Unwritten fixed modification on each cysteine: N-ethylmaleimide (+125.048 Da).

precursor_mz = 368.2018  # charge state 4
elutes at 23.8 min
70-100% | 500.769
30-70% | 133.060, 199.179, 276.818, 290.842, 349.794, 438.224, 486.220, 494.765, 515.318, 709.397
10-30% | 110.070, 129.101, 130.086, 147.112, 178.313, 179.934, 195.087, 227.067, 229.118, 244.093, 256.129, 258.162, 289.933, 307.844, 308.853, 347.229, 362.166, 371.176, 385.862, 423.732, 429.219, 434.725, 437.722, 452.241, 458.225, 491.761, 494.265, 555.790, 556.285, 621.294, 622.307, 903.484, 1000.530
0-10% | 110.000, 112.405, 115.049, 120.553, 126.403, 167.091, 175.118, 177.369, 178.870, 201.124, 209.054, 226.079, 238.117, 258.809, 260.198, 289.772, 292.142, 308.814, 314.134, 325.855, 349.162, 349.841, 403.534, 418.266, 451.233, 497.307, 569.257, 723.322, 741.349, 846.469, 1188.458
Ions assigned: 147.112 -> y1 | 260.198 -> y2 | 347.229 -> y3 | 418.266 -> y4 | 515.318 -> y5 | 258.162 -> y5(2+) | 709.397 -> y7 | 846.469 -> y8 | 423.732 -> y8(2+) | 903.484 -> y9 | 452.241 -> y9(2+) | 1000.530 -> y10 | 500.769 -> y10(2+) | 622.307 -> y12(2+) | 129.101 -> y1-H2O | 130.086 -> y1-NH3 | 201.124 -> y4-NH3(2+) | 497.307 -> y5-H2O | 491.761 -> y10-H2O(2+) | 555.790 -> y11-H2O(2+) | 556.285 -> y11-NH3(2+) | 199.179 -> a2 | 167.091 -> internal GH-CO | 195.087 -> internal GH | 229.118 -> internal ID | 238.117 -> internal PAS-H2O | 244.093 -> internal DQ | 256.129 -> internal PAS | 292.142 -> internal PGH | 349.162 -> internal PGHG | 486.220 -> internal PGHGH | 110.070 -> imm. H
Assignment: LIDQPGHGHPASLK - confident
Modified residues: none
Calculated mass: 1468.7787 Da
Share of listed intensity explained: 52%
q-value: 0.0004
Observed mass: 1468.778 Da
Residues the ladder does not order: D3-Q4, G8-H9

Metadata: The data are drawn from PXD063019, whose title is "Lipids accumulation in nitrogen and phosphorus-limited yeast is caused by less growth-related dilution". The study's record names Yarrowia lipolytica and Rhodotorula toruloides. Sample conditions: strain: IFO0880; material: cells; method: label-free data-dependent acquisition, Orbitrap Fusion Lumos. Peptides were produced with trypsin as the protease. Ions fragmented via HCD.